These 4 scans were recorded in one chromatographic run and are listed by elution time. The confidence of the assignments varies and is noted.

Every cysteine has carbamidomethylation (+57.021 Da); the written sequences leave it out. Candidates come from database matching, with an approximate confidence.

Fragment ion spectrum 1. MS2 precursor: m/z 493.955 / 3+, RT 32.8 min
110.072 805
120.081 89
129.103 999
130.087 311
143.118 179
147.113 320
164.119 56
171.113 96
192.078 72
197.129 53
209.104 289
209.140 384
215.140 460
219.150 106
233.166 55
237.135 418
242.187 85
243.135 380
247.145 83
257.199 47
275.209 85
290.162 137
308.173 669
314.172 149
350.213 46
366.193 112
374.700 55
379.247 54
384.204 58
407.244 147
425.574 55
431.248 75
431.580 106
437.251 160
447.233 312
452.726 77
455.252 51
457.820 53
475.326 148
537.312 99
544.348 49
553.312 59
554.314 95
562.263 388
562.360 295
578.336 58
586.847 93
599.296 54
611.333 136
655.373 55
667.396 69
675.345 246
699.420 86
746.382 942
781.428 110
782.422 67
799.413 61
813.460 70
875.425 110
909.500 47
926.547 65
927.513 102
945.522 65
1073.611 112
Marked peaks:
147.113	y1
275.209	y2
475.326	y4
562.360	y5
699.420	y6
350.213	y6(2+)
813.460	y7
926.547	y8
1073.611	y9
537.312	y9(2+)
586.847	y10(2+)
655.373	y11(2+)
437.251	y11(3+)
171.113	b2
308.173	b3
407.244	b4
554.314	b5
667.396	b6
129.103	y1-H2O
130.087	y1-NH3
257.199	y2-H2O
544.348	y5-H2O
578.336	y10-NH3(2+)
290.162	b3-H2O
143.118	a2
379.247	a4
384.204	int(HVF)
110.072	imm H
120.081	imm F
Sequence: VAHVFLNHSSLKK
P(correct): 99%
Bond coverage: 10 of 12

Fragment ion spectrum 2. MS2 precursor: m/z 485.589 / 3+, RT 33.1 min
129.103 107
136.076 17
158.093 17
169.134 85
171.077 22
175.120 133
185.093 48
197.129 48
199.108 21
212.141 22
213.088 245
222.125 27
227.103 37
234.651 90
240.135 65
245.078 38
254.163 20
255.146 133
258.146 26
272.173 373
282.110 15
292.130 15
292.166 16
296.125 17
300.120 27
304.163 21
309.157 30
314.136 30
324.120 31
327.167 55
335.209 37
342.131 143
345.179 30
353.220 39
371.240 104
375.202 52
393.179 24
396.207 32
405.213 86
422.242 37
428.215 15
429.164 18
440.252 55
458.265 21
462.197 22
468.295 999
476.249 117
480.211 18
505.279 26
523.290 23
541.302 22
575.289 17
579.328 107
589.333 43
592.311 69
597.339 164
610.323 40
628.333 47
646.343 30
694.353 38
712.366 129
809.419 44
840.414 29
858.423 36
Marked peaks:
175.120	y1
272.173	y2
371.240	y3
468.295	y4
234.651	y4(2+)
597.339	y5
712.366	y6
809.419	y7
405.213	y7(2+)
258.146	b2
458.265	b4
646.343	b6
858.423	b8
158.093	y1-NH3
254.163	y2-H2O
255.146	y2-NH3
579.328	y5-H2O
694.353	y6-H2O
396.207	y7-H2O(2+)
240.135	b2-H2O
353.220	b3-H2O
440.252	b4-H2O
541.302	b5-H2O
628.333	b6-H2O
840.414	b8-H2O
169.134	int(PV-CO)
185.093	int(SP)
197.129	int(PV)
199.108	int(EP-CO)
213.088	int(PD)
227.103	int(EP)
245.078	int(DE)
282.110	int(SPD-H2O)
300.120	int(SPD)
324.120	int(PDE-H2O)
342.131	int(PDE)
429.164	int(SPDE)
Sequence: EKLSTSPDEPVPR
P(correct): 99%
Bond coverage: 9 of 12

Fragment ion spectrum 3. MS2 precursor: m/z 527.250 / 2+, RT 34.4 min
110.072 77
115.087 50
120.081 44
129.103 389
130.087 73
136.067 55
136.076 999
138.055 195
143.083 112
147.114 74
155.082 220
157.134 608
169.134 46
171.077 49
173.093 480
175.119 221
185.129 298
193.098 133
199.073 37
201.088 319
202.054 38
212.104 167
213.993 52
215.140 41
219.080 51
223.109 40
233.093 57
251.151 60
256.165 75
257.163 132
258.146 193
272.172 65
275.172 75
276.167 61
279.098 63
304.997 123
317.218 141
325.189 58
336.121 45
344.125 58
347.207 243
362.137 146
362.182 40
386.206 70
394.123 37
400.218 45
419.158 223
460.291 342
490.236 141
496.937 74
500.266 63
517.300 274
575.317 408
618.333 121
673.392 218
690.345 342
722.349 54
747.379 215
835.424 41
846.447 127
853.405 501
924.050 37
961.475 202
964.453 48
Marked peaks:
175.119	y1
276.167	y2
347.207	y3
460.291	y4
575.317	y5
690.345	y6
853.405	y7
201.088	b2
964.453	y8-H2O
173.093	a2
394.123	int(YDD)
136.076	imm Y
Sequence: AQ[Deamidated]YDDIATR
P(correct): 99%
Bond coverage: 7 of 8

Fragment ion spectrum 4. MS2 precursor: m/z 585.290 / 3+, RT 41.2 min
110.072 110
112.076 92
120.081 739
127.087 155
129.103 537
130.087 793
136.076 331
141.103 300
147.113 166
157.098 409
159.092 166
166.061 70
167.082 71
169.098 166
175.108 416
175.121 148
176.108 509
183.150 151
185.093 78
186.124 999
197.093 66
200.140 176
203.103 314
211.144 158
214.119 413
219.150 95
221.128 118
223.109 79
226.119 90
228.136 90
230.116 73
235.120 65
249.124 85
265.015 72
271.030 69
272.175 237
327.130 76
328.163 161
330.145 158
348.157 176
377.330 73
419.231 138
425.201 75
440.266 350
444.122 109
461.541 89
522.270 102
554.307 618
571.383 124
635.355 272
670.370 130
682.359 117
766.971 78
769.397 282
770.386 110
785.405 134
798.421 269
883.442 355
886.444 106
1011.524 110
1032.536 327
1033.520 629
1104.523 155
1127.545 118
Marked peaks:
175.121	y1
272.175	y2
440.266	y4
554.307	y6
682.359	y7
769.397	y8
883.442	y9
1011.524	y10
770.386	y14(2+)
214.119	b2
328.163	b3
197.093	b2-NH3
186.124	a2
226.119	int(GPA)
330.145	int(NSQ)
159.092	imm W
Sequence: NVNLWDKNSQGGPAPR picked at isotope +1
P(correct): 70%
Next best: NVN[Deamidated]LWDKNSQGGPAPR, probability 10%; NVNLWDKN[Deamidated]SQGGPAPR, probability 5%

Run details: Organism of origin: Homo sapiens. The protease used was trypsin. Tandem mass spectra were obtained by HCD.